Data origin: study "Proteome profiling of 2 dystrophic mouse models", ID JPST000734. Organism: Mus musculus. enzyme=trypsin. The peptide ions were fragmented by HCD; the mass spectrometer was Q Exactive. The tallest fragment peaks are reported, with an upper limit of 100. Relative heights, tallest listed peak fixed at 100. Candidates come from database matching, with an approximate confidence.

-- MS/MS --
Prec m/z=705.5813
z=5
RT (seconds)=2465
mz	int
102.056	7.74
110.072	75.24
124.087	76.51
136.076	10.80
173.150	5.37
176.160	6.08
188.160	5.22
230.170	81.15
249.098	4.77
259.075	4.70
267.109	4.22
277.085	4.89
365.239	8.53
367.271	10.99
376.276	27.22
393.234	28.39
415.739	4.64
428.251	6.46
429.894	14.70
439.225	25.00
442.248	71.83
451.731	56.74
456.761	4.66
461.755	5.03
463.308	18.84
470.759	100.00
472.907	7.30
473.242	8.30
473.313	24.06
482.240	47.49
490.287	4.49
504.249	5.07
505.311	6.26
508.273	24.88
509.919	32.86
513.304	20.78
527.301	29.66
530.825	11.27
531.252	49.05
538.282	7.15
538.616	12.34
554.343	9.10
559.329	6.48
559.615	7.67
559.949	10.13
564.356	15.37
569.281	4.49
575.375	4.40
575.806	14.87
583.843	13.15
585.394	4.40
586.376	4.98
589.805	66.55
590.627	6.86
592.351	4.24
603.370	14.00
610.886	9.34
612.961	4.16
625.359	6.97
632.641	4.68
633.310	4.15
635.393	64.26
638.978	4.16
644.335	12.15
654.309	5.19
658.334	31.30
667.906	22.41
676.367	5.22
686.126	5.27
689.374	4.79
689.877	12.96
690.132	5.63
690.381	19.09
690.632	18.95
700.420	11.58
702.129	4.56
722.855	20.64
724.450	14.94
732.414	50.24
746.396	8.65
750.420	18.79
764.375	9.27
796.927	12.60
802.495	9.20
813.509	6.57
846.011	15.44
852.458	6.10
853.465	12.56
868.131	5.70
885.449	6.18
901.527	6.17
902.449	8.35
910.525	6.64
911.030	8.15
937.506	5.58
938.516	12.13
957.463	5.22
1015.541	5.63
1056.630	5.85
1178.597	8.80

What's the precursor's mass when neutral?
Evaluating 5 × (m/z − 1.00728) gives 3522.870 Da.

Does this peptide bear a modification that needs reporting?
Yes. What should be reported: a TMT 6/10/11-plex tag on the N-terminus, oxidation on M11, a TMT 6/10/11-plex tag on K20 and a TMT 6/10/11-plex tag on K25.

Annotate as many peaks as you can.
immonium E 102.056
immonium H 110.072
immonium Y 136.076
whole tag 230.170
int. HE-H2O 249.098
int. EM[Oxidation]-H2O 259.075
int. HE 267.109
int. EM[Oxidation] 277.085
y1 376.276
b9+++ 439.225
b6++ 451.731
y2 463.308
b10+++ 482.240
b7++ 508.273
b11+++ 531.252
y6++ 554.343
y3 564.356
int. NLK[TMT6plex] 585.394
int. LK[TMT6plex]D 586.376
b8++ 589.805
y7++ 610.886
y4 635.393
b9++ 658.334
y8++ 667.906
int. NLK[TMT6plex]D 700.420
b10++ 722.855
y9++ 724.450
y5-H2O 732.414
y5 750.420
y11++ 802.495
y12++ 846.011
y13-H2O++ 901.527
b6 902.449
y13++ 910.525
y13++ M+1 911.030
b7 1015.541
b8 1178.597

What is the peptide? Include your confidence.
[TMT6plex]-TREGNDLYHEM[Oxidation]IESGVINLK[TMT6plex]DATSK[TMT6plex]
Confidence in the match: 0.99